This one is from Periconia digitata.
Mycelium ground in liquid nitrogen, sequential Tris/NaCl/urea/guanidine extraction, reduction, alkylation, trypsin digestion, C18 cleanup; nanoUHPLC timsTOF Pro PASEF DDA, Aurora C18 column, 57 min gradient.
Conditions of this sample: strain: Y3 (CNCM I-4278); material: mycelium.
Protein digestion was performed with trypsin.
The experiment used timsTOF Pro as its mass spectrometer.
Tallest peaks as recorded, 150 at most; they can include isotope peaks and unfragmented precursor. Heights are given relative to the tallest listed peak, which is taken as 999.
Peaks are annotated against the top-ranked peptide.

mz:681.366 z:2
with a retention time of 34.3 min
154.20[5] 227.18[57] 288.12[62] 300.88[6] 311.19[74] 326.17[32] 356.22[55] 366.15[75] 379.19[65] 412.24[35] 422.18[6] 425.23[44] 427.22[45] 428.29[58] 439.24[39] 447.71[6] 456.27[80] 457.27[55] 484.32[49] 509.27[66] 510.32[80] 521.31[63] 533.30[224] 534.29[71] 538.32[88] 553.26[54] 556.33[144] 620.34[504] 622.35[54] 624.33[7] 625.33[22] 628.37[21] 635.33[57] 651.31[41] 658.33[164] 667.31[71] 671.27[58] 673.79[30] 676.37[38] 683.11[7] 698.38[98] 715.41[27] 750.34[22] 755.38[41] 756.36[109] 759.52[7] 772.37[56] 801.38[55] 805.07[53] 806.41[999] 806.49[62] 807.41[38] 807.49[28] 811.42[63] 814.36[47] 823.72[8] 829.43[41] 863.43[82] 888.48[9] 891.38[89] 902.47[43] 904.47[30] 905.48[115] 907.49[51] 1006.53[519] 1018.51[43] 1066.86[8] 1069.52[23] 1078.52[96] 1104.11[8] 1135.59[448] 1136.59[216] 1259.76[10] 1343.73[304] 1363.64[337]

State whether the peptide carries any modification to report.
No, nothing to report.

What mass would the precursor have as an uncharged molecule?
Neutral mass = 2 × (m/z − 1.00728) = 1360.717 Da.

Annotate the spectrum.
806.41 y7; 1006.53 y9; 620.34 y6; 1135.59 y10; 533.30 y5; 1136.59 y10 isotope; 556.33 b5; 905.48 y8; 538.32 b5-H2O; 811.42 b7-H2O; 356.22 b3; 829.43 b7; 807.41 y7 isotope

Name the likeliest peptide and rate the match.
1) LLETVWSGLSTR (99%)